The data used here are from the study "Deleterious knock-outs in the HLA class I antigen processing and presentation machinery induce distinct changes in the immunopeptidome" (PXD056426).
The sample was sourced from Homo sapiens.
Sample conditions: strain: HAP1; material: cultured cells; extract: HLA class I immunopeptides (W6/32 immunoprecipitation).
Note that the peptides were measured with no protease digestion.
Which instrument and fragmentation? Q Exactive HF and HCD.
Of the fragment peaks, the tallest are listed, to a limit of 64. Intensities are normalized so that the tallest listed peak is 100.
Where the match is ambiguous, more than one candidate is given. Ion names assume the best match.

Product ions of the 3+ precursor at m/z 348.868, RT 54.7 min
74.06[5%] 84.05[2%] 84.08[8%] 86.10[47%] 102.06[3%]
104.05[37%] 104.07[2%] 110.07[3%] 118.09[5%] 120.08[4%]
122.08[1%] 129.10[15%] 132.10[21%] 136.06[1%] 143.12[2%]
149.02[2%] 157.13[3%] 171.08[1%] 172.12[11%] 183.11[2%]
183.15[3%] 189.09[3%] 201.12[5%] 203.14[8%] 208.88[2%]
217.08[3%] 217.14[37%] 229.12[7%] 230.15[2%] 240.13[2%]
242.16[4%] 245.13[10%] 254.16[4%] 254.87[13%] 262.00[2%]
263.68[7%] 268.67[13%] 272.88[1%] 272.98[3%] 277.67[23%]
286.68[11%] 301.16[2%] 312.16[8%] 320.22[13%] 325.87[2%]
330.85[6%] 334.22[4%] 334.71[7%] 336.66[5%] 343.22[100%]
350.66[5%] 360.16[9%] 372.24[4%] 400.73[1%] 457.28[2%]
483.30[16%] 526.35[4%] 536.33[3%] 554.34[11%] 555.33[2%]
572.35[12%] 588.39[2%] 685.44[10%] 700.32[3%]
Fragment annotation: 74.06 = T immonium, 84.08 = K-17 immonium, 86.10 = L/I immonium, 104.05 = M immonium, 132.10 = y(1), 201.12 = int ID-28, 203.14 = y(2), 217.14 = a(2), 229.12 = int ID, 230.15 = int TK, 245.13 = b(2), 254.16 = int PR, 334.22 = y(6)-18^2+, 334.71 = y(6)-17^2+, 343.22 = y(6)^2+, 360.16 = b(3), 400.73 = y(7)^2+, 457.28 = y(8)^2+, 483.30 = int PRTK, 554.34 = int PRTKA, 588.39 = y(5), 685.44 = y(6)
Likeliest peptide: MIDPRTKAL (near certain)
Modified residues: none
Chemical formula: C45H81N13O13S
Calculated monoisotopic mass: 1043.5798 Da
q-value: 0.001
Protein's organism: Homo sapiens
Order not fixed by the main ion series: R5-K7